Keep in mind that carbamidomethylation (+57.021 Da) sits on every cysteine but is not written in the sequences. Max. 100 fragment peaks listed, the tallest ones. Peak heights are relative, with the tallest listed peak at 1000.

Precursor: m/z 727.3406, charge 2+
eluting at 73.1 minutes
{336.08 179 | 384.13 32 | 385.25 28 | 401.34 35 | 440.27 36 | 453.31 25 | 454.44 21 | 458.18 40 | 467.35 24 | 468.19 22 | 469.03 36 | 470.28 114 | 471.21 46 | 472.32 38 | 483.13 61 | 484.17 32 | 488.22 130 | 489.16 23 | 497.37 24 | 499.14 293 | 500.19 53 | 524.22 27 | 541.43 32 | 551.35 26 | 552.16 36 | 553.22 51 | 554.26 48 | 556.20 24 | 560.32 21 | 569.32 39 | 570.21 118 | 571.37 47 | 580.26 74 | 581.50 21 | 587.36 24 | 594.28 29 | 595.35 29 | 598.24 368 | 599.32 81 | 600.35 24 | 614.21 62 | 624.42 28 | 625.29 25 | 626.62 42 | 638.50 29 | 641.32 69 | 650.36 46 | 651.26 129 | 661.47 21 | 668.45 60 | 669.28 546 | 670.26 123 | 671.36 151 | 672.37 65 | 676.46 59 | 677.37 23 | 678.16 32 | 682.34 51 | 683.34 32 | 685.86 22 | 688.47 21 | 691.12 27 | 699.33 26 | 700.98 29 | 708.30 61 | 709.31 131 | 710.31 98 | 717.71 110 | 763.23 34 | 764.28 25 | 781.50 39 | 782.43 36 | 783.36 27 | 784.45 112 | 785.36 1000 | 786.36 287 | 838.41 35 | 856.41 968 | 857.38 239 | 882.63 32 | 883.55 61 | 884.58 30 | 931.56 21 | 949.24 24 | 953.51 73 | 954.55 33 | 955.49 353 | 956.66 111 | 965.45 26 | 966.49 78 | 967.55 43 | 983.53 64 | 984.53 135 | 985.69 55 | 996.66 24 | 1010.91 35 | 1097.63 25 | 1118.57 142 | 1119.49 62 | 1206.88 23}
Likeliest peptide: DGYYVAPTVFQGH
Chance of being right: 0.99
PTMs: none
Calculated mass: 1452.6674 Da
Error: -0.5 ppm
From protein: Aldehyde dehydrogenase family protein (MXAN_5040, Q1D2C8)
Residues: 381-393
Precursor neutral mass: 1452.667 Da
Termini: one end was not made by the enzyme
Residues whose order the peaks leave open: D1-Y3, P7-T8, F10-H13
Peaks accounted for: 488.22 (y4), 587.36 (y5), 785.36 (y7), 856.41 (y8), 955.49 (y9), 1118.57 (y10), 336.08 (b3), 499.14 (b4), 598.24 (b5), 669.28 (b6), 966.49 (b9), 470.28 (y4-H2O), 569.32 (y5-H2O), 671.36 (y6-NH3), 838.41 (y8-H2O), 580.26 (b5-H2O), 651.26 (b6-H2O), 570.21 (a5 or y5-NH3), 489.16 (y4+i), 500.19 (b4+i), 599.32 (b5+i), 670.26 (b6+i), 672.37 (y6-NH3+i), 786.36 (y7+i), 857.38 (y8+i), 956.66 (y9+i), 967.55 (b9+i), 1119.49 (y10+i)

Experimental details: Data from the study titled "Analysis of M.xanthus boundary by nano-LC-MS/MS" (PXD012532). The sample was sourced from Myxococcus xanthus DK 1622. Colony cells at interaction zone scraped from CTT agar, sonicated in PBS, reduced/alkylated, filter desalted, trypsin in-solution digest, ZipTip C18; nano-LC C18 (Reprosil) 120 min gradient, LTQ Orbitrap Velos Pro, DDA top10 CID. Experimental condition: strain: DK1622; material: colony cells from interaction zone; medium: CTT agar (1.5%); pairing: wild type with wild type (non-boundary); genotype: wild type. Peptides were generated by digestion with trypsin. MS/MS on LTQ Orbitrap Velos, fragmentation by CID. MS2 resolution: low (0.5 m/z tolerance).